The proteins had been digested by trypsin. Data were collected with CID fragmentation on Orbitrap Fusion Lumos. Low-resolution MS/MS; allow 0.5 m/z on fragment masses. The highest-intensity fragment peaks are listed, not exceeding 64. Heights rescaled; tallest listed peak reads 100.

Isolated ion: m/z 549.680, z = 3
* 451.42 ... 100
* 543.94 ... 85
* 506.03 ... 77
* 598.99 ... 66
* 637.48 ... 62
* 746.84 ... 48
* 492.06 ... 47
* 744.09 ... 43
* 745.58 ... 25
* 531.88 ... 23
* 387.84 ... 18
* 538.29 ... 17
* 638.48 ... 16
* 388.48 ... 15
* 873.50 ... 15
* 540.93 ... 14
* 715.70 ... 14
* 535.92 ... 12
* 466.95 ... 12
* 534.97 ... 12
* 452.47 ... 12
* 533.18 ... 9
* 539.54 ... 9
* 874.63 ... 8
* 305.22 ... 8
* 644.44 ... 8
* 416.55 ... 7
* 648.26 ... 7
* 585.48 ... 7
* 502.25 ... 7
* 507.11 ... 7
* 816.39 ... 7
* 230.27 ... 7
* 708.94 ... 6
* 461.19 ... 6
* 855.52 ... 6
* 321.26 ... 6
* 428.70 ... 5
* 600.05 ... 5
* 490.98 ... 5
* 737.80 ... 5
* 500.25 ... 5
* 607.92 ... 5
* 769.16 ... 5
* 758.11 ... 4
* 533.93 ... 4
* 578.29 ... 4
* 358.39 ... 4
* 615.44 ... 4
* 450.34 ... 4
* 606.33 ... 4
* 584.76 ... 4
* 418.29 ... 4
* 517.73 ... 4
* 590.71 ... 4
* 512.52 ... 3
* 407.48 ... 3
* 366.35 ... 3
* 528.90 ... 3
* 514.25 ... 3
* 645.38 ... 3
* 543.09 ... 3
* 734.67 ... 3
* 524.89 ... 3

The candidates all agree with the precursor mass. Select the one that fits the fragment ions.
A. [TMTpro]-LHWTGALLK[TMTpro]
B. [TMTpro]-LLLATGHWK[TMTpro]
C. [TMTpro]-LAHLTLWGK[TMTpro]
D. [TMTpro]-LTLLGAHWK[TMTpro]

[TMTpro]-LLLATGHWK[TMTpro], labeled B. The matched b and y ions number 5 for A, 15 for B, 4 for C and 9 for D.

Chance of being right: 99%
Explained peaks:
- 451.42: y1
- 637.48: y2
- 387.84: y3^2
- 416.55: y4^2
- 466.95: y5^2
- 615.44: y8^2
- 418.29: b1
- 644.44: b3
- 715.70: b4
- 873.50: b6
- 506.03: b7^2
- 598.99: b8^2
- 543.94: parent-H2O^3
- 452.47: y1 isotope
- 638.48: y2 isotope
- 645.38: b3 isotope
- 874.63: b6 isotope